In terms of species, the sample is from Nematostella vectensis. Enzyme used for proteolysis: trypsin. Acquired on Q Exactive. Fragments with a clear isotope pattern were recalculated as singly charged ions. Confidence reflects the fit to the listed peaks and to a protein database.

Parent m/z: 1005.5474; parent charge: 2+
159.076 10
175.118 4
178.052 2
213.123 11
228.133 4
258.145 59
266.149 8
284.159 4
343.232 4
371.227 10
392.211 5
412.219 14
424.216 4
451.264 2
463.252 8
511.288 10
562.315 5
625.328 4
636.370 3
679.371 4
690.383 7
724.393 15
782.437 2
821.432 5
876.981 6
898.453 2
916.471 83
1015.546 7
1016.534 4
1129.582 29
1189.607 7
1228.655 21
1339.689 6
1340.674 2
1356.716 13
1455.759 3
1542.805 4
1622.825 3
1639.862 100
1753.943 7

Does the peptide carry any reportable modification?
Modifications to report: none.

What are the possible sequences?
SAVLPSVQVNVPEGAVASGTK (very strong)

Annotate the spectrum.
392.211 y4, 463.252 y5, 562.315 y6, 690.383 y8, 916.471 y10, 1015.546 y11, 1129.582 y12, 1228.655 y13, 1356.716 y14, 1455.759 y15, 1542.805 y16, 1639.862 y17, 876.981 y18^2, 159.076 b2, 258.145 b3, 371.227 b4, 782.437 b8, 898.453 y10-H2O, 1339.689 y14-NH3, 1622.825 y17-NH3, 636.370 b7-H2O, 343.232 a4, 228.133 internal VQ, 266.149 internal PSV-H2O, 284.159 internal PSV, 412.219 internal PSVQ, 511.288 internal PSVQV, 625.328 internal PSVQVN